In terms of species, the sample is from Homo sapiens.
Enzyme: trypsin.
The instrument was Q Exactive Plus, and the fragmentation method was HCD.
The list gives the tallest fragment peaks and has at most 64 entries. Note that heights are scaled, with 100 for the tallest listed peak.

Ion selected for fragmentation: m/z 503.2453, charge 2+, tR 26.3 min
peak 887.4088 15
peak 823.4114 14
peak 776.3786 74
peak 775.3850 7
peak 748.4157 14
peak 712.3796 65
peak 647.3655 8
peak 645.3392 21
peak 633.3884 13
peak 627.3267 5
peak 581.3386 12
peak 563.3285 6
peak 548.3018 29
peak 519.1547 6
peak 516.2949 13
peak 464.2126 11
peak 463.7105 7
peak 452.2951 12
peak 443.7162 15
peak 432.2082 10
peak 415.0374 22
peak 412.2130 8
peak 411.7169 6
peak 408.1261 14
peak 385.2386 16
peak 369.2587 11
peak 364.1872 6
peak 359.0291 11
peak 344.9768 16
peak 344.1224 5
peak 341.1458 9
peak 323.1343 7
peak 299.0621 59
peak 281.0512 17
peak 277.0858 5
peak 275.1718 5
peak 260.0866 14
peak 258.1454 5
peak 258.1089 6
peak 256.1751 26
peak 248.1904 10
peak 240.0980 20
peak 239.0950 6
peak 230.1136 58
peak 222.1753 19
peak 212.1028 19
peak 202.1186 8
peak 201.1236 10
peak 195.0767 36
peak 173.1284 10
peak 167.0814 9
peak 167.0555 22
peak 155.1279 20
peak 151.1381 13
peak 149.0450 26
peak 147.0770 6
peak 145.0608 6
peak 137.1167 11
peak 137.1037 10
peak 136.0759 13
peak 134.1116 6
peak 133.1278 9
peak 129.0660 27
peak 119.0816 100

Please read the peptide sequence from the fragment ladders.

The precursor's neutral mass is 1004.476 Da, given m/z 503.2453 and charge 2+.

The y-ion series, read from the C-terminus, with a start of 19.018 (water plus a proton):
y1 155.1279: +136.1101 = K(+8.01)
y2 256.1751: +101.0472 = T
y3 369.2587: +113.0836 = L/I
y4 516.2949: +147.0362 = M(+15.99)
y5 645.3392: +129.0443 = E
y6 776.3786: +131.0394 = M
Beyond the last y ion, up to the whole peptide (MH+): 229.10 = perhaps Q + T (order unknown)

Combined: (229.10 Da)MEM[+15.9949]LTK[+8.0142]. These steps give only the mass of each gap. L is written for L/I.

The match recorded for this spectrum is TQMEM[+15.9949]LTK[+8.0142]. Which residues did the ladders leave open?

The gap of 229.10 is TQ, calculated 229.106.
Whole peptide: calculated 1004.476 Da, measured 1004.476.

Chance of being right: 0.99
Ions assigned:
- 155.1279: y1+
- 256.1751: y2+
- 369.2587: y3+
- 516.2949: y4+
- 645.3392: y5+
- 776.3786: y6+
- 230.1136: b2+
- 137.1167: y1-H2O+
- 452.2951: y4-CH4SO+
- 581.3386: y5-CH4SO+
- 627.3267: y5-H2O+
- 712.3796: y6-CH4SO+
- 887.4088: y7-NH3+
- 443.7162: y7-H2O++
- 212.1028: b2-H2O+
- 202.1186: a2+
- 408.1261: MEM[+15.9949] internal